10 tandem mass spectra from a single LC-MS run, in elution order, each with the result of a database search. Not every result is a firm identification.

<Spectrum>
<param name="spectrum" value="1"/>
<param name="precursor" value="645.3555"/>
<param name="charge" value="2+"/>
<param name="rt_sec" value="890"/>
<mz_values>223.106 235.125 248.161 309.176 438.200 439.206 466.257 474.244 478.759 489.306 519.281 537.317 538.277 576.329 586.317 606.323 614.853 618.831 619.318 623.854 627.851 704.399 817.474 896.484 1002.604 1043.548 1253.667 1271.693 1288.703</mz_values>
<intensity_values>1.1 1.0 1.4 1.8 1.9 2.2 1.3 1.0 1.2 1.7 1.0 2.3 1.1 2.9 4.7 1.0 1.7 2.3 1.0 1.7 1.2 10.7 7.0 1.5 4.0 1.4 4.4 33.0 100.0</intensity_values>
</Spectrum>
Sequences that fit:
* ESAK(cam)LQSLQTK, probability 0.75
* something unlisted, probability 0.25
Measured neutral mass: 1288.696 Da
Peaks accounted for: y2+ +TK = 248.161, y4+ +LQ = 489.306, y5+ +S = 576.329, y6+ +Q = 704.399, y7+ +L = 817.474, y8+ +K(cam) = 1002.604, y9++ +A = 537.317, b5+ = 586.317, b8-H2O+ = 896.484

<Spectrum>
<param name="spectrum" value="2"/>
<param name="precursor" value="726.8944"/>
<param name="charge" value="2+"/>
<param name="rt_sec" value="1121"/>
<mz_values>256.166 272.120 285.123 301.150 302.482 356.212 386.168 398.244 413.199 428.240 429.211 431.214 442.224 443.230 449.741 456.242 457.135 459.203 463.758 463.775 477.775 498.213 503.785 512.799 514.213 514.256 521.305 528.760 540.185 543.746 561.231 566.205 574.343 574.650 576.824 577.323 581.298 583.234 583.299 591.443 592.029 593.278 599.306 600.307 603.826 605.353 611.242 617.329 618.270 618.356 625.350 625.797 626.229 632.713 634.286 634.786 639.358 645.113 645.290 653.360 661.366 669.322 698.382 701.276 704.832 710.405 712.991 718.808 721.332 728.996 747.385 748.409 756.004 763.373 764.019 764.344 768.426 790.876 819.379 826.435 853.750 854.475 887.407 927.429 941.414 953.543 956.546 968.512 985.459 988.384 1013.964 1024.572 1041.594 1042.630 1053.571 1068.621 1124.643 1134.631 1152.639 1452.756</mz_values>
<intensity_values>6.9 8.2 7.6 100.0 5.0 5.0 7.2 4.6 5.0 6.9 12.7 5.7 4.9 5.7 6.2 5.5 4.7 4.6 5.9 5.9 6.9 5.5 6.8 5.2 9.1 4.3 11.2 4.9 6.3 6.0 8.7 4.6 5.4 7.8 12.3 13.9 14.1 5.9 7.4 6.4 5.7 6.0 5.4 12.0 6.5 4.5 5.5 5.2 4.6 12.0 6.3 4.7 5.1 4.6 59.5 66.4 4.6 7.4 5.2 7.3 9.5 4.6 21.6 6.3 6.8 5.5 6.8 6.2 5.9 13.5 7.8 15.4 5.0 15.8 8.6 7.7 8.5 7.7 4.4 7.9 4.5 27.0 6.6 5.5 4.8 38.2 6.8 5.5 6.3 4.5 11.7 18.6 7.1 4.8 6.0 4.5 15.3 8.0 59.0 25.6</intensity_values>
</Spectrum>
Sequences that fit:
* LAAEGK(cam)AGVVAQPAN, probability 0.55
* LAAE(cam)GKAGVVAQPAN, probability 0.10
* something unlisted, probability 0.35
Same sequence; the site is what is uncertain.
Measured neutral mass: 1451.774 Da
Peaks accounted for under the best match: y3+ +PAN = 301.150, y4+ +Q = 429.211, y6+ +VA = 599.306, y9+ +AGV = 826.435, b3+ +LAA = 256.166, b5+ +EG = 442.224, b7+ +K(cam)A = 698.382, b9+ +GV = 854.475, b10+ +V = 953.543, b11+ +A = 1024.572, b11++ = 512.799, b12+ +Q = 1152.639, b12++ = 576.824, b13++ +P = 625.350, b11-H2O++ = 503.785, b12-H2O+ = 1134.631, a12+ = 1124.643, b12++ M+1 = 577.323

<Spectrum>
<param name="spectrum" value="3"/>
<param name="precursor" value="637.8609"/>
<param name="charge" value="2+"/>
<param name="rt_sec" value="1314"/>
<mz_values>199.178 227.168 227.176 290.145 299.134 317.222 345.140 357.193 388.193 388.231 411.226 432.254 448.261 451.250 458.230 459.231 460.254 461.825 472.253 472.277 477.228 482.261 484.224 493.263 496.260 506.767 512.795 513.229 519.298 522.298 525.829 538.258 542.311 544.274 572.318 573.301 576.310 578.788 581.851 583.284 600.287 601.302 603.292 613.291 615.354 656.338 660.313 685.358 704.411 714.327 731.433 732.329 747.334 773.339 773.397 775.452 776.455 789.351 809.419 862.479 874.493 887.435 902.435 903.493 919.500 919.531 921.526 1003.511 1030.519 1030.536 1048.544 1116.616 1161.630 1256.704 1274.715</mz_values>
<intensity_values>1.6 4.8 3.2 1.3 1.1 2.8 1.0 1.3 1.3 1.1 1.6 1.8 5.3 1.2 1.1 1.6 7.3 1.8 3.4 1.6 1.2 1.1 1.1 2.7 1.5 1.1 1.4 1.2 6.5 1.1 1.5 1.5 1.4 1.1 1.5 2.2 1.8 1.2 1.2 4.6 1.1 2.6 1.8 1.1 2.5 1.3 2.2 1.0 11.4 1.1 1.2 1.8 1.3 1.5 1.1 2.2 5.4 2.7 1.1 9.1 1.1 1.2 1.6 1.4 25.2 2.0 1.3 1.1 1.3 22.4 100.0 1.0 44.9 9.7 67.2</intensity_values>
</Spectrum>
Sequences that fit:
* IIEGSAK(cam)AMGLK, probability 0.75
* something unlisted, probability 0.25
Measured neutral mass: 1273.707 Da
Peaks accounted for: y3+ +GLK = 317.222, y4+ +M = 448.261, y5+ +A = 519.298, y6+ +K(cam) = 704.411, y7+ +A = 775.452, y7++ = 388.231, y8+ +S = 862.479, y9+ +G = 919.500, y9++ = 460.254, y10+ +E = 1048.544, y11+ +I = 1161.630, b2+ +II = 227.176, y9-H2O++ = 451.250, y10-H2O+ = 1030.536, y11-H2O++ = 572.318, b5-H2O+ = 482.261, a2+ = 199.178, precursor+ = 1274.715, int EGSA = 345.140

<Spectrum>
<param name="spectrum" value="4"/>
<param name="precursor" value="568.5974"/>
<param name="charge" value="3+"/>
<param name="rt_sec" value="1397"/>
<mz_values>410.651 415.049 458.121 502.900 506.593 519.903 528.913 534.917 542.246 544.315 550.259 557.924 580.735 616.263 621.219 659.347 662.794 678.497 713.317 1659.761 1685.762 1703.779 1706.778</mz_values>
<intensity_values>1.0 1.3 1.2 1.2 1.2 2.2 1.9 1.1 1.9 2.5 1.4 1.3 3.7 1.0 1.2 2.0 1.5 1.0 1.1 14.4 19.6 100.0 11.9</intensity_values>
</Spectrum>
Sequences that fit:
* GAAHDGAQTVVDANALR and a calcium ion in place of two protons (+37.947 Da), position not fixed by the fragments, probability 0.25
* something unlisted, probability 0.75
Measured neutral mass: 1702.770 Da
Peaks accounted for: y5+ = 544.315, b12++ = 580.735, b13++ +A = 616.263, precursor+ = 1703.779

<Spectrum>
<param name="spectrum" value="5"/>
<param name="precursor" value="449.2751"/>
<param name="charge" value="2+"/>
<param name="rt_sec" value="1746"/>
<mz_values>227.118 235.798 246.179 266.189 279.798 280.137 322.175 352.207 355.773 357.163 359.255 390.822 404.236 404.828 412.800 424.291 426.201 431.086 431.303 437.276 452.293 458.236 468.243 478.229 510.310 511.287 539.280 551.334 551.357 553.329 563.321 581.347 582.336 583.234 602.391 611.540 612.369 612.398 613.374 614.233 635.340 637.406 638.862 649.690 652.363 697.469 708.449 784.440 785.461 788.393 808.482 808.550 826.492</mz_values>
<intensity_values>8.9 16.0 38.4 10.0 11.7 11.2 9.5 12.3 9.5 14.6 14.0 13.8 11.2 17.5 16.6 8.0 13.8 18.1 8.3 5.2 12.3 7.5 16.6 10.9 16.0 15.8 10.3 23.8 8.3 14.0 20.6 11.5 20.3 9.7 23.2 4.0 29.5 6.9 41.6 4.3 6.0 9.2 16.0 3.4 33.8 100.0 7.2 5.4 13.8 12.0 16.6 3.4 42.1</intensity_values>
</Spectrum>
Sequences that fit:
* AEIT(-h2o)AALVK, probability 0.45
* AE(-h2o)ITAALVK, probability 0.25
* something unlisted, probability 0.30
Same sequence; the site is what is uncertain.
Measured neutral mass: 896.536 Da
Peaks accounted for under the best match: y2+ +VK = 246.179, y7+ = 697.469, y8+ +E = 826.492, b5+ = 468.243, b6+ +A = 539.280, b7+ +L = 652.363, y8-H2O+ = 808.482, a6+ = 511.287

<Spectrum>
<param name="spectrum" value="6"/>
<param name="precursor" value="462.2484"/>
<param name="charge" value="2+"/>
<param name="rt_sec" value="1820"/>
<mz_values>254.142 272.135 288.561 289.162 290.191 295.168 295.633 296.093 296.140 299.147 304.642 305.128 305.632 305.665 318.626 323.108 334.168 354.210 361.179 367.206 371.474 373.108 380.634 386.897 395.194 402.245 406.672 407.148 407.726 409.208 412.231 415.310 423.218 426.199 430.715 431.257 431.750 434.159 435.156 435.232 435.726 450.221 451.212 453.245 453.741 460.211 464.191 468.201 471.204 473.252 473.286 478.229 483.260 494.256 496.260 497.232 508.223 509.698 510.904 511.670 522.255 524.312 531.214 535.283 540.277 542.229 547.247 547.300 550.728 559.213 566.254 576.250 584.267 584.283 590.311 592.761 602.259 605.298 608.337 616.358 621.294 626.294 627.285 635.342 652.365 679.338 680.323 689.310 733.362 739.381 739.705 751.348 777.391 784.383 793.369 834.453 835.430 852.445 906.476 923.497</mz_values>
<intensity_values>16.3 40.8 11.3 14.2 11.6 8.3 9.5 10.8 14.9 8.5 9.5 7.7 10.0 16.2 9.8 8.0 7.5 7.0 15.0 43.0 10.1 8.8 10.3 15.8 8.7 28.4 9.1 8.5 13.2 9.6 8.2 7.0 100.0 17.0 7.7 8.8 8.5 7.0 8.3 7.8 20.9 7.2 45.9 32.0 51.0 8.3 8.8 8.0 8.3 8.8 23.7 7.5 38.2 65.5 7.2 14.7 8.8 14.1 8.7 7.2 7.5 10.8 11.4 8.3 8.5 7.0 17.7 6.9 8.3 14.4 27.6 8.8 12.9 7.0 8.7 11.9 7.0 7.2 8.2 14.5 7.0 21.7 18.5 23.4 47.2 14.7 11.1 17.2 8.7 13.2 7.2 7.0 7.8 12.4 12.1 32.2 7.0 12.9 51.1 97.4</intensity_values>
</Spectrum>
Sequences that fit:
* ALIEALNR with an aluminium ion in place of three protons (+23.958 Da); the site is not settled, probability 0.90
Protein's organism: Caulobacter vibrioides
Measured neutral mass: 922.482 Da
Peaks accounted for: y2+ +NR = 289.162, y3+ +L = 402.245, y4+ +A = 473.286, y5+ +E(al) = 626.294, y6+ +I = 739.381, y7+ +L = 852.445, b4+ = 451.212, b5+ +A = 522.255, b6+ +L = 635.342, y2-NH3+ = 272.135, y5-H2O++ = 304.642, y5-NH3++ = 305.128, y6-H2O++ = 361.179, y7-H2O+ = 834.453, y7-NH3+ = 835.430, a4+ = 423.218, a5+ = 494.256, precursor-H2O++ = 453.245, precursor-NH3++ = 453.741, precursor+ = 923.497

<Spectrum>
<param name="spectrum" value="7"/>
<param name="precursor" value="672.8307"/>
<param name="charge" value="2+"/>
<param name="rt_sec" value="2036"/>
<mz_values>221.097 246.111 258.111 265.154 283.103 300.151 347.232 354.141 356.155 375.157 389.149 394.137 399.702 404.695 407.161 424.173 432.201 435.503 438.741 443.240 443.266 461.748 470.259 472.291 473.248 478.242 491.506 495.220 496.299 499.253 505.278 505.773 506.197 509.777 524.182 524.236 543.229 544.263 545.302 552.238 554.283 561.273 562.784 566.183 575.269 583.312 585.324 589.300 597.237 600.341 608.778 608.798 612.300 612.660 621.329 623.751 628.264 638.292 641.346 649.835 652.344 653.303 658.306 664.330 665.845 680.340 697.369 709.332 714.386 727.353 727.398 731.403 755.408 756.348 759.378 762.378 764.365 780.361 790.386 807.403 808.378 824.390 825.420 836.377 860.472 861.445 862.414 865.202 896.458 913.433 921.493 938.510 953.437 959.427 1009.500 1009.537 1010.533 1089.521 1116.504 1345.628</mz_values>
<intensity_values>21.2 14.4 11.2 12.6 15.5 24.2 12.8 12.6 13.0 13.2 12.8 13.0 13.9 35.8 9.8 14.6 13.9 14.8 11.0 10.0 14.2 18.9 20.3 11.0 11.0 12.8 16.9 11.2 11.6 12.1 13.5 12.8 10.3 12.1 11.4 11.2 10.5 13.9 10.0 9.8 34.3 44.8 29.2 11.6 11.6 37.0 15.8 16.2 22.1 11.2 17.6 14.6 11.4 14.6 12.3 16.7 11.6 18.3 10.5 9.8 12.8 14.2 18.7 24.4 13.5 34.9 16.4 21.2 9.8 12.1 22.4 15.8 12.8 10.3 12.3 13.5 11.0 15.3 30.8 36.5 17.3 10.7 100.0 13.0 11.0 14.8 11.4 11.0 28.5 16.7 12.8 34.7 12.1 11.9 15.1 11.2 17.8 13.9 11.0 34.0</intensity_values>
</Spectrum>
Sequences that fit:
* VIAGGANNQLADAM, probability 0.75
* something unlisted, probability 0.25
Measured neutral mass: 1343.647 Da
Peaks accounted for: y2+ +AM = 221.097, y4+ +AD = 407.161, b7+ = 583.312, b8+ +N = 697.369, b9+ +Q = 825.420, b10+ +L = 938.510, b11+ +A = 1009.537, y4-H2O+ = 389.149, b8-NH3+ = 680.340, b9-H2O+ = 807.403, b10-NH3+ = 921.493, precursor-NH3++ = 664.330, int ADA = 258.111

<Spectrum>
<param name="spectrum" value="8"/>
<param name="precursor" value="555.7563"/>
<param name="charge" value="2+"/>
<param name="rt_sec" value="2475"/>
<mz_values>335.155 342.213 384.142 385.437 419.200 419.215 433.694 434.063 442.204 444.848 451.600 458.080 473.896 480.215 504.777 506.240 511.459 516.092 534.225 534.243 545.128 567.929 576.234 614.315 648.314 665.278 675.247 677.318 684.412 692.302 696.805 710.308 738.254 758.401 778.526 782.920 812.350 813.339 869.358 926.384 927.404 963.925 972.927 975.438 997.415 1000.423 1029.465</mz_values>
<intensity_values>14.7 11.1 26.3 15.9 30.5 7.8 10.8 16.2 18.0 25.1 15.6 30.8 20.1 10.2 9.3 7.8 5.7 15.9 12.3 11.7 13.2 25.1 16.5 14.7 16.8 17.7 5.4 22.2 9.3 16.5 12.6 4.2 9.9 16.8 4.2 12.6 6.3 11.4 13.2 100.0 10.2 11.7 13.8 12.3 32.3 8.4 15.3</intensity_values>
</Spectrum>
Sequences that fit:
* IAGGFMDFD(-h2o)R, probability 0.80
* something unlisted, probability 0.20
Measured neutral mass: 1109.498 Da
Peaks accounted for: y3+ +FD(-h2o)R = 419.200, y4+ +D = 534.225, y5+ +M = 665.278, y6+ +F = 812.350, y7+ +G = 869.358, y8+ +G = 926.384, y9+ +A = 997.415, b7+ = 692.302

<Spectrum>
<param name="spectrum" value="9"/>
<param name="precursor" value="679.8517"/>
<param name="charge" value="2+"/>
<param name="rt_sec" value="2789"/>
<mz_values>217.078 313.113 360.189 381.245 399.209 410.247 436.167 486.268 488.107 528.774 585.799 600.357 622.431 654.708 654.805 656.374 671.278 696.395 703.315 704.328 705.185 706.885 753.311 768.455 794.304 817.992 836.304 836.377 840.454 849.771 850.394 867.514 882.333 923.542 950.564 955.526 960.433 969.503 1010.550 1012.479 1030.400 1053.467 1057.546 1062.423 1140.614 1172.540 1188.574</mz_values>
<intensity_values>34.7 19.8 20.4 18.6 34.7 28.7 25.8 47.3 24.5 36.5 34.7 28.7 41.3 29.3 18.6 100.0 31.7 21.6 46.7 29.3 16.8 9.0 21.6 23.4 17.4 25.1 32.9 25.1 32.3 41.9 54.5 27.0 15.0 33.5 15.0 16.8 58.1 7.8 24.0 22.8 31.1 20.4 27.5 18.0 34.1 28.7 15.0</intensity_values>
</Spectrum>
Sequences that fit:
* AVPIQFPIGSESN, probability 0.99
Molecular formula: C61H95N15O20
Monoisotopic mass: 1357.6878 Da
Explained intensity: 31%
Protein's organism: Caulobacter vibrioides
Measured neutral mass: 1357.689 Da
Cleavage: one end was not made by the enzyme
Peaks accounted for: y4+ = 436.167, y7+ +PIG = 703.315, y8+ +F = 850.394, y11+ +PIQ = 1188.574, b4+ = 381.245, b6+ +QF = 656.374, b9+ +PIG = 923.542, b10+ +S = 1010.550, y9-H2O+ = 960.433, int PIQF = 486.268

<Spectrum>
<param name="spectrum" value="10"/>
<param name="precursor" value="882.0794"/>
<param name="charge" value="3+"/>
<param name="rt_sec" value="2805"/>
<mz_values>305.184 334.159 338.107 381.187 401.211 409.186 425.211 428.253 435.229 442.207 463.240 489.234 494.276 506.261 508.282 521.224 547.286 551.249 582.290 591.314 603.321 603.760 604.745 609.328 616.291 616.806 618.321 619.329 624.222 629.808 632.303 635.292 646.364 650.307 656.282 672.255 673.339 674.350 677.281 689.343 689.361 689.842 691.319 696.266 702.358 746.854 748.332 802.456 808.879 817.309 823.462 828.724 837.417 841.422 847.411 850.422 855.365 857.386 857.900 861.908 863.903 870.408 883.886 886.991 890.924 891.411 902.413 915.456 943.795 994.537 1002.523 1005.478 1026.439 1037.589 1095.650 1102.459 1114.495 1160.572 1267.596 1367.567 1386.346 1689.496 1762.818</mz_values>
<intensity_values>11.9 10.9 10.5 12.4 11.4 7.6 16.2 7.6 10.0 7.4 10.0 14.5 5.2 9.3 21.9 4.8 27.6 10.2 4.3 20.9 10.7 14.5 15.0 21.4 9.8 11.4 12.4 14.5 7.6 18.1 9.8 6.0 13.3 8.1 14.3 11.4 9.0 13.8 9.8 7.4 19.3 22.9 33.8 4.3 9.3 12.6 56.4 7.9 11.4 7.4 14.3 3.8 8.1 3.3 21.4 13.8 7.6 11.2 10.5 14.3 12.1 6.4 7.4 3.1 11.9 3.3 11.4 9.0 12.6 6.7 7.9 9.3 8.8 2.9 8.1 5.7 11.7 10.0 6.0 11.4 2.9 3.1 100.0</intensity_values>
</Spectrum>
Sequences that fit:
* LN(deam)GAVFAYSIDDPQFSAVGGGSNSNR, probability 0.80
* something unlisted, probability 0.20
Measured neutral mass: 2643.216 Da
Peaks accounted for: y7+ = 691.319, y8+ +G = 748.332, y9+ +V = 847.411, y11+ +SA = 1005.478, y14++ +PQF = 689.343, y15++ +D = 746.854, b6+ = 603.321, b7+ +A = 674.350, b8+ +Y = 837.417, b12+ = 1267.596, y6-H2O+ = 616.291, y13-NH3++ = 632.303, a7+ = 646.364

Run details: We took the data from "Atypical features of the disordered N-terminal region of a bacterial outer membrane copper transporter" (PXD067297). Source organism: Caulobacter vibrioides NA1000. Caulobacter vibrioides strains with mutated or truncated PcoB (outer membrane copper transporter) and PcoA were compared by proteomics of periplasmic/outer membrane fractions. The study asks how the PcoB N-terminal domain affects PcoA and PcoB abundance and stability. Sample conditions: strain: NA1000; medium: PYE. The protein sample was treated with trypsin for digestion. Acquisition was done on timsTOF Pro.